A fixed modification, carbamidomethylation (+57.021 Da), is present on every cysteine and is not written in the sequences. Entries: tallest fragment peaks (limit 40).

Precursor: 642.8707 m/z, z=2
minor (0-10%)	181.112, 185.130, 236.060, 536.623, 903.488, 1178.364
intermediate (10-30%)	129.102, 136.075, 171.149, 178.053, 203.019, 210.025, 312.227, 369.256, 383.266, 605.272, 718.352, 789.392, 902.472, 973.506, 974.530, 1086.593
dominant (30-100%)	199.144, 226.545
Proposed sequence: VVIAIALSCNPK
Confidence in the match: 99%
Alternative assignments: none close
Mods: only the fixed ones
Chemical formula: C57H101N15O16S
Cleavages seen: 6 of 11
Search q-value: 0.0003
Protein match: ABC transporter ATP-binding protein (CBS1_06665, A0ABX5QSK8)
Position in protein: 167-178
Organism: Fervidobacterium changbaicum
Order taken from the database: S8-K12
Explained peaks: 605.272 [y5], 718.352 [y6], 789.392 [y7], 902.472 [y8], 973.506 [y9], 1086.593 [y10], 199.144 [b2], 312.227 [b3], 383.266 [b4], 129.102 [y1-H2O], 171.149 [a2], 185.130 [internal-IA]

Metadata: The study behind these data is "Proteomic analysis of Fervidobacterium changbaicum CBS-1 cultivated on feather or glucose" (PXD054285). organism=Fervidobacterium changbaicum. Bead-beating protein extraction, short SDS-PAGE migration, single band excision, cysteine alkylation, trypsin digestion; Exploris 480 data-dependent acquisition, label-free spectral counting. Sample conditions: strain: CBS-1; genome: CP026721. Cleaved with trypsin. The measurements were made on Orbitrap Exploris 480.